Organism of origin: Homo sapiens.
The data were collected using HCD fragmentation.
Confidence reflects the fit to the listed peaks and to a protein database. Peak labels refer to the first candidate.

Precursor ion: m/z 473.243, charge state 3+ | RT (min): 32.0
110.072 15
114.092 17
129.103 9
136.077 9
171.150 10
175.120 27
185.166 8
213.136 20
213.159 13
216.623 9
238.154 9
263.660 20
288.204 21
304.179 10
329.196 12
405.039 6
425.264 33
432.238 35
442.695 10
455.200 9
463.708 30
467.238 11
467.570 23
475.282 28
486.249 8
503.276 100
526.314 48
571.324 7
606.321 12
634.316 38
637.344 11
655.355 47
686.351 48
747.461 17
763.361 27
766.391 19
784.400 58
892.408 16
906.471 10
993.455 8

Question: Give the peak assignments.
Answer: [(110.072, "immonium H"), (175.120, "y1"), (213.136, "y3++"), (216.623, "b3++"), (263.660, "y4++"), (288.204, "y2"), (304.179, "b2"), (425.264, "y3"), (432.238, "b3"), (467.238, "parent-H2O+++"), (467.570, "parent-NH3+++"), (475.282, "a4"), (486.249, "b4-NH3"), (503.276, "b4"), (526.314, "y4"), (606.321, "a5"), (634.316, "b5"), (637.344, "y5-H2O"), (655.355, "y5"), (763.361, "b6"), (766.391, "y6-H2O"), (784.400, "y6"), (892.408, "b7"), (993.455, "b8")]

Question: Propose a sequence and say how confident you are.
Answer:
* RFQAMEETHLR - confident, 99%

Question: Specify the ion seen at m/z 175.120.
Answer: At m/z 175.120: y1, corresponding to the last residue (R), charge 1+.

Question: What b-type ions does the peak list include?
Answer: b2, b3, b4, b5, b6, b7 and b8.